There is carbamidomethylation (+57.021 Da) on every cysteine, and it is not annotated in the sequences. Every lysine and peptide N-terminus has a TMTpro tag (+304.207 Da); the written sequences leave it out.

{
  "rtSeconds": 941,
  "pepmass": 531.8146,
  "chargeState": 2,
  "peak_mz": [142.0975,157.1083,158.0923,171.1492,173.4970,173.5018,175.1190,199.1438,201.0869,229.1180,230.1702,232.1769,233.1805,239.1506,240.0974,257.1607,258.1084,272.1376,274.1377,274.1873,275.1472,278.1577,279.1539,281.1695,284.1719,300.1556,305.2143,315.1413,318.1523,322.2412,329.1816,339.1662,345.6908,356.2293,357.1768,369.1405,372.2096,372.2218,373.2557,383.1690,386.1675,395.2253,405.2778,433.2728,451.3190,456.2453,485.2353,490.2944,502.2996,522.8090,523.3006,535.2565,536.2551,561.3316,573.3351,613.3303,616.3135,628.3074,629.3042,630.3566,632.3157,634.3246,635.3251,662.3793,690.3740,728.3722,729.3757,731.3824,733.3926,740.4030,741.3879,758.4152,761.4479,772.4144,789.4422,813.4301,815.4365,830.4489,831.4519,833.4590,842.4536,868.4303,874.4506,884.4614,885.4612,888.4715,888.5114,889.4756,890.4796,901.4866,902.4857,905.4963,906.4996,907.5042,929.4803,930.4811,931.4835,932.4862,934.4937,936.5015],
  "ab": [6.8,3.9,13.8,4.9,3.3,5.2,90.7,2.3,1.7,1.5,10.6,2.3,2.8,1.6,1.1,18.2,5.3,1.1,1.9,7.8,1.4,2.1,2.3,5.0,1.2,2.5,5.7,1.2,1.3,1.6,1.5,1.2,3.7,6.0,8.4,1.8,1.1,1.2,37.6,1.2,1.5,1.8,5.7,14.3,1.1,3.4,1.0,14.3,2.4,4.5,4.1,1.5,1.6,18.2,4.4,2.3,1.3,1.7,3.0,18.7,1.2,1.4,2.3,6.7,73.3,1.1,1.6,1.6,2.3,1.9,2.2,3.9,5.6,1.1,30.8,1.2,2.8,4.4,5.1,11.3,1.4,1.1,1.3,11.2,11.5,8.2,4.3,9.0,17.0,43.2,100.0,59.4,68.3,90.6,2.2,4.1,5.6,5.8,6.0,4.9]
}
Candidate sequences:
1. QGAEVVR (99%)
PTMs: only the fixed ones
Formula: C39[13C]7H80N12[15N]2O14
Mass error: -0.7 ppm
Share of listed intensity explained: 41%
Bonds covered: 6 of 6
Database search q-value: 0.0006
Measured neutral mass: 1061.615 Da
Peaks accounted for:
ion	m/z
y(1)-H2O	157.1083
y(1)-NH3	158.0923
y(1)	175.1190
int. GAE-H2O	240.0974
y(2)-NH3	257.1607
int. GAE	258.1084
y(2)	274.1873
int. AEV	300.1556
intact tag	305.2143
y(3)-NH3	356.2293
int. GAEV	357.1768
y(3)	373.2557
a(1)	405.2778
b(1)	433.2728
b(2)	490.2944
y(4)	502.2996
p-H2O++	522.8090
p-NH3++	523.3006
b(3)	561.3316
y(5)	573.3351
y(6)-NH3	613.3303
y(6)	630.3566
a(4)	662.3793
b(4)	690.3740
a(5)	761.4479
b(5)-NH3	772.4144
b(5)	789.4422
b(6)	888.5114

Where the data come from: The sample was sourced from Rattus norvegicus. Sample details: material: whole brain. The protein sample was treated with trypsin for digestion. Instrument = Orbitrap Fusion; fragmentation = HCD.